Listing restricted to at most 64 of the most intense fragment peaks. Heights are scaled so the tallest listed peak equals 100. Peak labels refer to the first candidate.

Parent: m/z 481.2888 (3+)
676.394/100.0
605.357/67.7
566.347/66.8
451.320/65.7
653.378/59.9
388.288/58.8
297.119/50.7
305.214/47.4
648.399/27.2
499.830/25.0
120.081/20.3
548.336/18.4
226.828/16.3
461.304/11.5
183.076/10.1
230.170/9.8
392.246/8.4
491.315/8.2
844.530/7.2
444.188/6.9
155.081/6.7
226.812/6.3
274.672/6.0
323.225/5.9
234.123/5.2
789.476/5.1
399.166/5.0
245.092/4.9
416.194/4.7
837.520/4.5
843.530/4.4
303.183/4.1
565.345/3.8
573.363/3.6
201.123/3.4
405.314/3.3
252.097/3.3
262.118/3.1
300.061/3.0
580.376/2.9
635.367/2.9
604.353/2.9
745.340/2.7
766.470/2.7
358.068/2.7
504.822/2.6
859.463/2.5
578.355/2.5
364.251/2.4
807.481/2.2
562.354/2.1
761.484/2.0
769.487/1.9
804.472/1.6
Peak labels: 201.123 internal IS | 274.672 y2-H2O++ | 305.214 tag ion | 364.251 a1+ | 392.246 b1+ | 451.320 y1+ | 491.315 b2+ | 548.336 b3+ | 566.347 y2+ | 605.357 b4+ | 635.367 y3-H2O+ | 648.399 a5+ | 653.378 y3+ | 676.394 b5+ | 761.484 a6+ | 789.476 b6+
Best match: [TMTpro]-SVGGAISDK[TMTpro] (confident, 99%)
Calculated mass: 1440.8433 Da
Explained intensity: 61%
Backbone bonds with an ion: 8 of 8
Measured neutral mass: 1440.845 Da

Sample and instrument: Cleavage enzyme: trypsin. The mass spectrometer used for acquisition was Orbitrap Fusion Lumos.